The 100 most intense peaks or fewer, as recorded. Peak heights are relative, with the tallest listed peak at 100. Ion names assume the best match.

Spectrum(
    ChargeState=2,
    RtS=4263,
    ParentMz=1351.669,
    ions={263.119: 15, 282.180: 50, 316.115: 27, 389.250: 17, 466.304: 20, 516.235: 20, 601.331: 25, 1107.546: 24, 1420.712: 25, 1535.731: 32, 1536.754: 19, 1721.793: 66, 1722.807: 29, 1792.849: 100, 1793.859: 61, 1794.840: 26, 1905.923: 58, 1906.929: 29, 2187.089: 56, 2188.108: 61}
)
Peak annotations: 1792.85 is y16, 1721.79 is y15, 1793.86 is y16 13C, 2188.11 is y20 13C, 1905.92 is y17, 2187.09 is y20, 282.18 is PAL internal, 1535.73 is y14, 1906.93 is y17 13C, 1722.81 is y15 13C, 316.12 is b3, 601.33 is y5, 1420.71 is y13, 1107.55 is y10, 466.30 is PALLA internal, 516.24 is b5, 389.25 is y3
Possible identities:
#1 AEDVTPALLAWDAEIYQSGAPDTLR [strong, 90%]
Mods: none | Molecular formula: C120H184N30O41 | Theoretical neutral mass: 2701.3235 Da | Bond coverage: 10 of 24 | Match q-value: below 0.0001 | Protein: Cytokinin riboside 5'-monophosphate phosphoribohydrolase (CCNA_01372, A0A0H3C6D2) | Position in protein: 175-199 | Measured neutral mass: 2701.323 Da | Residues whose order the peaks leave open: A1-D3, V4-T5, P6-L8, A13-I15, Y16-A20, P21-D22, T23-R25

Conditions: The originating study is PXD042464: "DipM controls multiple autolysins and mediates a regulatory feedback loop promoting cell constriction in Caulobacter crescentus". Biological source: Caulobacter vibrioides. Experimental condition: strain: NA1000 derivative; material: cells; extract: anti-FLAG co-immunoprecipitation after formaldehyde crosslinking. The protease used was trypsin. MS/MS on Q Exactive Plus, fragmentation by HCD.